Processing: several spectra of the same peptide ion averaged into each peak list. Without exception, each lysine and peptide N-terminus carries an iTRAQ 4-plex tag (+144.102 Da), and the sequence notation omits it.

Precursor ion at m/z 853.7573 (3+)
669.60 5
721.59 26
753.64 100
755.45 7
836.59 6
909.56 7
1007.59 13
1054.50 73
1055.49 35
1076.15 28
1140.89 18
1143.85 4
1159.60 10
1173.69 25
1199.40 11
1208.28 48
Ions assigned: 669.60 = y12++, 753.64 = b12++, 755.45 = b6-NH3+, 1054.50 = y9+, 1055.49 = y9+ isotope
Shortlist: {"AMPNTLM(ox)FRPADGNETAGAYK": "40%", "AM(ox)PNTLMFRPADGNETAGAYK": "20%"}
The peaks do not settle the modification site.

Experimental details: Material from Arabidopsis thaliana was analysed. Method used for fragmentation: CID. The fragment scans are low resolution (about ±0.5 m/z).